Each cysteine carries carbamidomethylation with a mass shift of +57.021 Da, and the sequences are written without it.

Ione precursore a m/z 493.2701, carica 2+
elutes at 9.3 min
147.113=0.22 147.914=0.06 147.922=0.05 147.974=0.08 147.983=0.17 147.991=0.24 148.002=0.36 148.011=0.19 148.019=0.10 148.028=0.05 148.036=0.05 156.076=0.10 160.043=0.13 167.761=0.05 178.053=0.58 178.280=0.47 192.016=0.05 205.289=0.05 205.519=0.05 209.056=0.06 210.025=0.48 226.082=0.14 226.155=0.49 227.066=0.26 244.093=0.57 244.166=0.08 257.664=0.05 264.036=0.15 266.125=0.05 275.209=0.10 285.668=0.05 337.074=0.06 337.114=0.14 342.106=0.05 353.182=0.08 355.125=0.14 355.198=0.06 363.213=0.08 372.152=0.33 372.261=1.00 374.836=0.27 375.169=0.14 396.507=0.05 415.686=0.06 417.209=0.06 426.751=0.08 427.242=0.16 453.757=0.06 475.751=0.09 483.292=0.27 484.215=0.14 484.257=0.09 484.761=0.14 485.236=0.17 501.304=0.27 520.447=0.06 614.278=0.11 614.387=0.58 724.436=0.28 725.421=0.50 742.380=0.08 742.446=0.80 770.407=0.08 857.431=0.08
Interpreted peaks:
y1: 147.113
y2: 275.209
y3: 372.261
y4: 501.304
y5: 614.387
y6: 742.446
b2: 244.093
b3: 372.152
b4: 485.236
b5: 614.278
y4-H2O: 483.292
y6-H2O: 724.436
y6-NH3: 725.421
y6-NH3++: 363.213
y7-H2O++: 426.751
y7-NH3++: 427.242
b2-H2O: 226.082
b2-NH3: 227.066
b3-NH3: 355.125
precursor-NH3++: 484.761
internal-PK: 226.155
internal-EPK: 355.198
Top hit: DQQLEPKK (firm, 99%)
PTMs: none
Monoisotopic mass: 984.5240 Da
Precursor mass error: +1.7 ppm
Bond coverage: 6 of 7
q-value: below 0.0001
From protein: Stromal membrane-associated protein 1 (SMAP1, Q8IYB5)
Location: 197-204
Taxon: Homo sapiens
Measured neutral mass: 984.526 Da

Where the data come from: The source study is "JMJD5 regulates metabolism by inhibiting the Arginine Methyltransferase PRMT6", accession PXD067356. The study's record names Homo sapiens and Mus musculus. Experimental condition: genotype: JMJD5 wild type. Proteins were cut into peptides with trypsin. Spectra were acquired by HCD fragmentation; the instrument was Orbitrap Fusion Lumos.